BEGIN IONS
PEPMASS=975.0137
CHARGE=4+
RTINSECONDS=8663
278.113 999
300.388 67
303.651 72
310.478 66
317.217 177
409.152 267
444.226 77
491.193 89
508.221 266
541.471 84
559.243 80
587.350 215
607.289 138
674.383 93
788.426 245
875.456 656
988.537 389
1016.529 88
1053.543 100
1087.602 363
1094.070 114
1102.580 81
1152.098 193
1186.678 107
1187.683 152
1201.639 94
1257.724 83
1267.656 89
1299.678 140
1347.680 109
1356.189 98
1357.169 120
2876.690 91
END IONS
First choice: YNMVVVSPILEREELHDTLWNTAVVISNSGNVLGK, 90%
PTMs: none
Chemical formula: C173H278N46O54S
Theoretical neutral mass: 3896.0142 Da
Intensity explained: 76%
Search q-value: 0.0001
Source protein: Beta-ureidopropionase (UPB1, A0A671XIF1)
Organism: Sparus aurata
Interpreted peaks: 278.113: b2, 317.217: y3, 409.152: b3, 444.226: int. NMVV, 491.193: b4-NH3, 508.221: b4, 587.350: y6, 607.289: b5, 674.383: y7, 788.426: y8, 875.456: y9, 988.537: y10, 1087.602: y11, 1186.678: y12, 1187.683: y12 isotope, 1257.724: y13, 1299.678: precursor³⁺, 1356.189: b23²⁺

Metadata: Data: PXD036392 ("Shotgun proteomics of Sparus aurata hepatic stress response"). The specimen is from Sparus aurata. The sample: material: liver; trial: overcrowding; time: 54 days. Digest: trypsin. Acquisition instrument: Q Exactive.